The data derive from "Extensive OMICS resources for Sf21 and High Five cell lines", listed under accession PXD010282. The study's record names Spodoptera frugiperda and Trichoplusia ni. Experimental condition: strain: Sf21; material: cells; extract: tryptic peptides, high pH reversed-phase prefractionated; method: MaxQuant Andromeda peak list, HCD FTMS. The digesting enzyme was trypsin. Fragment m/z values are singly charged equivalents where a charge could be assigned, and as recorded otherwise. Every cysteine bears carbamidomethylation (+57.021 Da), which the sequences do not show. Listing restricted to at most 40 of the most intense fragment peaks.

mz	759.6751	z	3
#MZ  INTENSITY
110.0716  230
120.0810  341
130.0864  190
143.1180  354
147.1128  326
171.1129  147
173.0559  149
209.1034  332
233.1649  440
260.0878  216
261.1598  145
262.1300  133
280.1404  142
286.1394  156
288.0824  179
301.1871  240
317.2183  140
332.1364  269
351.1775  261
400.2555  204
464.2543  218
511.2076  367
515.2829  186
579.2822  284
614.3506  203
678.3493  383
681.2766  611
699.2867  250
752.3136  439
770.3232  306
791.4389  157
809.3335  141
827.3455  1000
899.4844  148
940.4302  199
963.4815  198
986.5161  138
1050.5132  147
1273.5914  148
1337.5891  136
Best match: HAAACSTAGIDGDSGDIVDM(ox)AVK, probability 99%
Chemical formula: C91H149N27O37S2 | Calculated monoisotopic mass: 2276.0049 Da | Precursor error: -0.6 ppm | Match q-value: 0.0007 | From protein: T-complex protein 1 subunit gamma (LOC118274007, A0A2H1VVJ7) | Position in protein: 466-488 | Protein's organism: Spodoptera frugiperda
Explained peaks: [(147.1128, "y1"), (317.2183, "y3"), (464.2543, "y4"), (579.2822, "y5"), (678.3493, "y6"), (791.4389, "y7"), (963.4815, "y9"), (1050.5132, "y10"), (1337.5891, "y13"), (209.1034, "b2"), (280.1404, "b3"), (351.1775, "b4"), (511.2076, "b5"), (699.2867, "b7"), (770.3232, "b8"), (827.3455, "b9"), (940.4302, "b10"), (130.0864, "y1-NH3"), (400.2555, "y4-CH4SO"), (515.2829, "y5-CH4SO"), (614.3506, "y6-CH4SO"), (899.4844, "y9-CH4SO"), (986.5161, "y10-CH4SO"), (1273.5914, "y13-CH4SO"), (262.1300, "b3-H2O"), (681.2766, "b7-H2O"), (752.3136, "b8-H2O"), (809.3335, "b9-H2O"), (143.1180, "int. GI-CO"), (171.1129, "int. GI"), (173.0559, "int. DG"), (260.0878, "int. GDS"), (286.1394, "int. GID"), (288.0824, "int. DGD"), (110.0716, "imm H")]